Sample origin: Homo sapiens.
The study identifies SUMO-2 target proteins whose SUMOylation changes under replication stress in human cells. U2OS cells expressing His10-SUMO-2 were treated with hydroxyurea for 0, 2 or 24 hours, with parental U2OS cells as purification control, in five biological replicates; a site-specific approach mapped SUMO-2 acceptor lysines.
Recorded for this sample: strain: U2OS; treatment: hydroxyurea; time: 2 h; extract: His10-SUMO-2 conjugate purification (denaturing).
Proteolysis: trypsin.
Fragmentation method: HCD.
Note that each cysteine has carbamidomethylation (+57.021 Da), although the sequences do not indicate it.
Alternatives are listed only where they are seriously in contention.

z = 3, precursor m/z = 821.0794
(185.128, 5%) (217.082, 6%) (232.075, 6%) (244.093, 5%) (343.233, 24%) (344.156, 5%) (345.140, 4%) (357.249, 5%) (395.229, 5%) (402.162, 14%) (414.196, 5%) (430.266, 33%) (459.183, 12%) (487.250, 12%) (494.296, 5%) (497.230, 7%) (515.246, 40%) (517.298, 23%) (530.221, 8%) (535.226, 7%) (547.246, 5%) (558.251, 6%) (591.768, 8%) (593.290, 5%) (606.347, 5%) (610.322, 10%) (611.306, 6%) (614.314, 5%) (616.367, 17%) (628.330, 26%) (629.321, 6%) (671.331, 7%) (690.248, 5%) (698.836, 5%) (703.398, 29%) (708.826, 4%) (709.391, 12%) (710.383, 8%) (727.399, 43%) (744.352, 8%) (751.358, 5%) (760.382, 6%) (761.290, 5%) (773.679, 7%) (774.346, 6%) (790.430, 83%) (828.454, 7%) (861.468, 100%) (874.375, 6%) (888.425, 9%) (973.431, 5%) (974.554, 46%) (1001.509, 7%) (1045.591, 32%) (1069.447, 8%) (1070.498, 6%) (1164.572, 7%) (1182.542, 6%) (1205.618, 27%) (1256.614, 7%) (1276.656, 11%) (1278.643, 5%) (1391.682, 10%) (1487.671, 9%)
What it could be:
* TDQGILVTNQDACALASSVSSPVK (0.99)
PTMs: only the fixed ones; Chemical formula: C102H173N29O39S; Precursor error: -0.1 ppm; Protein: MAX gene-associated protein (MGA, Q8IWI9); Location: 36-59; Taxon: Homo sapiens; Observed mass: 2460.216 Da; Order not shown by the fragments: T1-D2, N9-Q10, P22-K24
What each peak is: 185.128 = int. AL, 217.082 = b2, 232.075 = int. AC, 244.093 = int. DQ, 343.233 = y3, 344.156 = int. TNQ, 345.140 = b3, 402.162 = b4, 414.196 = int. DQGI, 430.266 = y4, 459.183 = int. TNQD, 487.250 = a5, 497.230 = b5-18, 515.246 = b5, 517.298 = y5, 610.322 = b6-18, 611.306 = b6-17, 616.367 = y6, 628.330 = b6, 703.398 = y7, 709.391 = b7-18, 727.399 = b7, 790.430 = y8, 828.454 = b8, 861.468 = y9, 974.554 = y10, 1045.591 = y11, 1205.618 = y12, 1256.614 = b12, 1276.656 = y13, 1391.682 = y14, 1487.671 = b14